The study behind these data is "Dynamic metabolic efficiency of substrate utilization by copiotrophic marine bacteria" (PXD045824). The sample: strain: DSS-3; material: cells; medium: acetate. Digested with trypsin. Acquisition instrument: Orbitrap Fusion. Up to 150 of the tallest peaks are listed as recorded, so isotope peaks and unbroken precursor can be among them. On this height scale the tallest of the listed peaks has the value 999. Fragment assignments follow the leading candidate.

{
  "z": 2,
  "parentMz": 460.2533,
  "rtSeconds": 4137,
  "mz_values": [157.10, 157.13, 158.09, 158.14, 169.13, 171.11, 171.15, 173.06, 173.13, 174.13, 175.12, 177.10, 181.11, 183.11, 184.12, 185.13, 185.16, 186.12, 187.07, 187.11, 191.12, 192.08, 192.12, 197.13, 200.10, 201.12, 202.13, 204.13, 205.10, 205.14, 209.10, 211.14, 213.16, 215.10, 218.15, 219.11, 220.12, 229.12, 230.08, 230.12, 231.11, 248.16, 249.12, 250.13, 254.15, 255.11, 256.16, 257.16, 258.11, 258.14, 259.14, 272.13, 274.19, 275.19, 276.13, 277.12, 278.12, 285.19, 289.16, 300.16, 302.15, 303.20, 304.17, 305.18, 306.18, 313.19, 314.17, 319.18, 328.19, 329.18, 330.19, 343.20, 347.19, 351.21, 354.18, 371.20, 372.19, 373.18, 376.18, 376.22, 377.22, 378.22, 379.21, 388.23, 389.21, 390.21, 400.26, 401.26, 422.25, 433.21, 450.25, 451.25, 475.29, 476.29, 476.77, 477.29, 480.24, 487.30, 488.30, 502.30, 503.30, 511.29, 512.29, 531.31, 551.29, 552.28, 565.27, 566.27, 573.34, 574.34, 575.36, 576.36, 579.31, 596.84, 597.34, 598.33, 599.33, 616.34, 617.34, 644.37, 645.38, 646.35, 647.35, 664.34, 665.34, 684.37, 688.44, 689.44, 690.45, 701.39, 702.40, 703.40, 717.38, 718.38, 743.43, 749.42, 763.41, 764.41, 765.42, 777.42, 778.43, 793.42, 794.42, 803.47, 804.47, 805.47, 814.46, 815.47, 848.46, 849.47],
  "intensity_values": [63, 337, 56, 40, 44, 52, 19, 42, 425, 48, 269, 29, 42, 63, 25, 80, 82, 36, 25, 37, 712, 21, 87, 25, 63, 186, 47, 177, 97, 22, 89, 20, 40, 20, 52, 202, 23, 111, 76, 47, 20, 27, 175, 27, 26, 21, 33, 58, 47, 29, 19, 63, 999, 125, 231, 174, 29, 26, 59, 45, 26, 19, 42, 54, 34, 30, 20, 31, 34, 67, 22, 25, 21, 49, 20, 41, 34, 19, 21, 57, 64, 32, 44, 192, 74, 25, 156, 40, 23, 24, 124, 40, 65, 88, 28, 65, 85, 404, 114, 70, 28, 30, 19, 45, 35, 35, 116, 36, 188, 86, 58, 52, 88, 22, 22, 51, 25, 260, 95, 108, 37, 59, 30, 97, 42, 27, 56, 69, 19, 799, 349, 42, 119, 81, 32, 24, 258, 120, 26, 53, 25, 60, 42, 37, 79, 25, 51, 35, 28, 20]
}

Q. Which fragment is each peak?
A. y2 (274.19), y7 (701.39), a2 (191.12), y7 isotope (702.40), y1 (175.12), b3 (276.13), b2 (219.11), y5 (573.34), y2 isotope (275.19), y6 (644.37), a2 isotope (192.12), y5 isotope (574.34), y3 (389.21), y4 (502.30), GAA internal (200.10), y2-17 (257.16), y1-17 (158.09), AID internal (300.16), y7 2nd isotope (703.40), y6 isotope (645.38), IDV internal (328.19), y3-17 (372.19), AAI internal (256.16), GAAI internal (313.19), y8 (848.46), y4 isotope (503.30), y7-17 (684.37), y3 isotope (390.21), b2 isotope (220.12), y8 isotope (849.47)

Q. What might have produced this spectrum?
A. AFGAAIDVR (prob. 0.99)
Probably mixed in: GVFEVVNR [z=2] - b2 (157.10), y2 (289.16), b3 (304.17), y3 (388.23), b4 (433.21), y4 (487.30), y5 (616.34), y6 (763.41)